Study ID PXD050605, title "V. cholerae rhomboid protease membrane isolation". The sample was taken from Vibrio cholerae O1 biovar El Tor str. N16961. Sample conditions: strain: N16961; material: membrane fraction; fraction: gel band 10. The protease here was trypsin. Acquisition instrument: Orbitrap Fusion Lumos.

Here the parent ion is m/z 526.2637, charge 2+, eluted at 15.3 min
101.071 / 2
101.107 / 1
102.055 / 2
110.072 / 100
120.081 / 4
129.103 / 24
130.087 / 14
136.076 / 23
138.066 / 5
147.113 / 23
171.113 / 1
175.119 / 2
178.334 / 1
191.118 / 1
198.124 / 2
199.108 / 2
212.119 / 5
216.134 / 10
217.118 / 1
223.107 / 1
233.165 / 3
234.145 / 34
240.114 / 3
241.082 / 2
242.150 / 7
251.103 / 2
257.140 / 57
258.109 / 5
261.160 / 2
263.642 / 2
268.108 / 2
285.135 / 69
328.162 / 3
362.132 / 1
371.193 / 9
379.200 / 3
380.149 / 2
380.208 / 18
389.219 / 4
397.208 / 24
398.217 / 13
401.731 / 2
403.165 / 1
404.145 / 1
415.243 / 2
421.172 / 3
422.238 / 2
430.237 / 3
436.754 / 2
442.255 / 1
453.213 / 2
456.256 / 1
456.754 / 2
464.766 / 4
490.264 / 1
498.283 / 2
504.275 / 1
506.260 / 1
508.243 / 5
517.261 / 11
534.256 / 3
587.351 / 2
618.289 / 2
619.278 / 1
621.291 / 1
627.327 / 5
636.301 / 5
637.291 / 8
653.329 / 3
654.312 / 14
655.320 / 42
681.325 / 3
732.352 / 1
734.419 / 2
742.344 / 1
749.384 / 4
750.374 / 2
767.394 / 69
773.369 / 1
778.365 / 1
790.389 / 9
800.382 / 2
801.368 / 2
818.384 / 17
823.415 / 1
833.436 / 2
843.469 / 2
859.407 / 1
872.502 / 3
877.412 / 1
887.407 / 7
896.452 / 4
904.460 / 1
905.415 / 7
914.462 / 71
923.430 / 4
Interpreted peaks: 147.113 = y1 +K | 234.145 = y2 +S | 397.208 = y3 +Y | 654.312 = y5 +QE | 767.394 = y6 +L | 914.462 = y7 +F | 285.135 = b2 +HF | 398.217 = b3 +L | 263.642 = b4++ +Q | 655.320 = b5 +E | 328.162 = b5++ | 818.384 = b6 +Y | 905.415 = b7 +S | 453.213 = b7++ | 129.103 = y1-H2O | 130.087 = y1-NH3 | 216.134 = y2-H2O | 217.118 = y2-NH3 | 379.200 = y3-H2O | 508.243 = y4-H2O | 636.301 = y5-H2O | 749.384 = y6-H2O | 750.374 = y6-NH3 | 896.452 = y7-H2O | 380.208 = b3-H2O | 887.407 = b7-H2O | 257.140 = a2 | 627.327 = a5 | 790.389 = a6 | 517.261 = p-H2O++ | 223.107 = int. YS-CO | 233.165 = int. FL-CO | 242.150 = int. LQ | 251.103 = int. YS | 258.109 = int. QE | 261.160 = int. FL | 371.193 = int. LQE | 389.219 = int. FLQ | 421.172 = int. QEY | 534.256 = int. LQEY | 101.071 = Imm-Q | 101.107 = Imm-K | 102.055 = Imm-E | 110.072 = Imm-H | 120.081 = Imm-F | 136.076 = Imm-Y
Possible identities:
#1 HFLQEYSK: 99%
Modified residues: none | Molecular formula: C49H70N12O14 | Calculated mass: 1050.5134 Da | Error: -0.6 ppm | Share of listed intensity explained: 88% | Source protein: Sigma-54 dependent transcriptional regulator (VC_0665, Q9KU59) | Taxon: Vibrio cholerae